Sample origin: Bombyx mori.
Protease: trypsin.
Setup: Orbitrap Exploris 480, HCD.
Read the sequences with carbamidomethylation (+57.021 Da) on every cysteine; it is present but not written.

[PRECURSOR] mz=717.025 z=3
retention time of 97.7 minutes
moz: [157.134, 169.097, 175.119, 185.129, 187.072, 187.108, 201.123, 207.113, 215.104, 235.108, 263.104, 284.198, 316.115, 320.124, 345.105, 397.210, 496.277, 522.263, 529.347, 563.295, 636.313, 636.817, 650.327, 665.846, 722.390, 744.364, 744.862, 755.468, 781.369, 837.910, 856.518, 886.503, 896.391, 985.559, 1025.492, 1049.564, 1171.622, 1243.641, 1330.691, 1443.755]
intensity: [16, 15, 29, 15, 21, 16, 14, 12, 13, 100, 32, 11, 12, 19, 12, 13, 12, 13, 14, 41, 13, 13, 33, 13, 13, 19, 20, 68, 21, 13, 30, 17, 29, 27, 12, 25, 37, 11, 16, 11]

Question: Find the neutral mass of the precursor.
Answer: Result 2148.053 Da; calc: (m/z − 1.00728) × 3.

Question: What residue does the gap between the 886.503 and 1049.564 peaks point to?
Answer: The gap is 163.061, which matches tyrosine (Y), residue mass 163.063.

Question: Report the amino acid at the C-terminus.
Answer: Arginine, i.e. R.

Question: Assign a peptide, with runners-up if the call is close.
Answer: VDNDYVLSGHYEIDIAGIR, 0.99

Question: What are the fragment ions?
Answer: y1 175.119, a2 187.108, b2 215.104, internal DND 345.105, y5 529.347, y12^2+ 665.846, y13^2+ 722.390, y8 886.503, y18^2+ 1025.492, y9 1049.564, y11 1243.641, y12 1330.691, y13 1443.755
Looks chimeric with: AIVMAHAPDHVEFSVSFQDMSPQYR, charge 4, m/z 716.34; its peaks: b2 185.129, b3 284.198, y4 563.295, y5 650.327, y6 781.369, y7 896.391